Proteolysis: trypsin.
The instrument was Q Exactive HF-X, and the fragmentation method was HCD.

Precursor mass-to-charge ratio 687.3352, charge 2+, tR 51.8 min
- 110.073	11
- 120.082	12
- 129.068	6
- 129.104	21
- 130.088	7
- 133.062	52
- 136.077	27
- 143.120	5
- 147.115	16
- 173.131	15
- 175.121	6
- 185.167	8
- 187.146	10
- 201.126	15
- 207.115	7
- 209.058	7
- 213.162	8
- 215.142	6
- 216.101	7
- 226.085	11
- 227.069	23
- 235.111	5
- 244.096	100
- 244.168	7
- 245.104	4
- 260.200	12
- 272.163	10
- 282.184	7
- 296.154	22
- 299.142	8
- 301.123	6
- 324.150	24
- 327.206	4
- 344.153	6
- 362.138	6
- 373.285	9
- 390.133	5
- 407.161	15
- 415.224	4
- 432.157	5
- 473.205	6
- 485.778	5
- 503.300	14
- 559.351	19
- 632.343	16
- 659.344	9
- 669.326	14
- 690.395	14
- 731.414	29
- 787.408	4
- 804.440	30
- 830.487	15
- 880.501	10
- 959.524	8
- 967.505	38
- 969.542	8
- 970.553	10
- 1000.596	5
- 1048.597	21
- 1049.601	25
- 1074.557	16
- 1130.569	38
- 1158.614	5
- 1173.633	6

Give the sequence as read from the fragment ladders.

At charge 2+, a precursor m/z of 687.3352 gives a neutral mass of 1372.656 Da.

We read the y series from the C-terminus, starting from water plus a proton (19.018):
y1 147.115: +128.097 = K
y2 260.200: +113.085 = L/I
y3 373.285: +113.085 = L/I
y? 559.351: +186.066 = possibly W, or A + D, or E + G
y? 690.395: +131.044 = M
y? 804.440: +114.045 = N
y? 967.505: +163.065 = Y
y? 1130.569: +163.064 = Y
Interval from the last y ion to the full peptide (MH+): 243.09 = possibly D + Q, or E + N, or G + W

The b series is read from the N-terminus and starts from a proton (1.007):
b2 244.096: +243.089 = possibly D + Q, or E + N, or G + W
b3 407.161: +163.065 = Y

Combined: (243.089 Da)YYNM(186.066 Da)LLK. These steps give only the mass of each gap. Each L may be isoleucine.

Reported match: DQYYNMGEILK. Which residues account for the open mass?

243.089: DQ, 243.086 by calculation
186.066: GE, 186.064 by calculation
The peptide's calculated mass is 1372.633 Da.

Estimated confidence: 99%
Ion assignments:
244.096  b2
967.505  y8
1130.569  y9
804.440  y7
136.077  imm. Y
227.069  b2-NH3
129.104  y1-H2O
559.351  y5
147.115  y1
407.161  b3
690.395  y6
260.200  y2
226.085  b2-H2O
373.285  y3
216.101  a2
130.088  y1-NH3
432.157  int. NMGE
390.133  b3-NH3
787.408  y7-NH3